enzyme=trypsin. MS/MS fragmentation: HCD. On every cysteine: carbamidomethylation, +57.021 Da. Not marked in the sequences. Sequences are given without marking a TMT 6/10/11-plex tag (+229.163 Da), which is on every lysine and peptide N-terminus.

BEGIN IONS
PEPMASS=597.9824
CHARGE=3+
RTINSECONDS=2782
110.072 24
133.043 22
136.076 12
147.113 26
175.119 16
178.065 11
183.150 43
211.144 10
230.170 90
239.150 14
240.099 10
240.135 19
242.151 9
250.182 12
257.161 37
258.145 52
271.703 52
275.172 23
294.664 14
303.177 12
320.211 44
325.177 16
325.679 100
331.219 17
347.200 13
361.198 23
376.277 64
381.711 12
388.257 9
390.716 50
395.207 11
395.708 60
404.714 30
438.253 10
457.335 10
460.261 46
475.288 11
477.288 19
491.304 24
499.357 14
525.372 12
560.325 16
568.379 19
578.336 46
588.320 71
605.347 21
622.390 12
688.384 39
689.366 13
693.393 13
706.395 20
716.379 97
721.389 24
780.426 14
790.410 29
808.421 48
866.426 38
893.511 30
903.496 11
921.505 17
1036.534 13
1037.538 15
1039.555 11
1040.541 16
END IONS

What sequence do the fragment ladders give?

Charge 3+ and m/z 597.9824 put the neutral mass of the precursor at 1790.925 Da.

The y series is read from the C-terminus and starts from water plus a proton (19.018):
y1 376.277: +357.259 = K(+229.16)
y2 491.304: +115.027 = D
y3 578.336: +87.032 = S
y4 706.395: +128.059 = Q
y5 866.426: +160.031 = C(+57.02)
Remaining mass between the last y ion and MH+: 925.51 = a stretch of undetermined residues

b ladder from the N-terminus, baseline proton = 1.007:
b1 331.219: +330.212 = T with the terminal +229.16
b2 460.261: +129.042 = E
b3 588.320: +128.059 = Q
b4 716.379: +128.059 = Q

b 716.379 plus y 866.426 differs from the neutral mass plus two protons by 210.13 = a gap that fits L/I + P (order open)

Sequence with mass gaps: TEQQ(210.13 Da)CQSDK.

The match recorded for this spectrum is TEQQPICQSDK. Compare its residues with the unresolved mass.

PI weighs 210.137, for the gap of 210.13.
Peptide mass: 1790.924 Da (calculated).

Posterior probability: 0.99
Fragment matches:
ion	m/z
C(cam) immonium	133.043
intact tag	230.170
b1	331.219
y1	376.277
b2	460.261
y2	491.304
a3	560.325
y3	578.336
b3	588.320
y4-H2O	688.384
y4-NH3	689.366
y4	706.395
b4	716.379
y5	866.426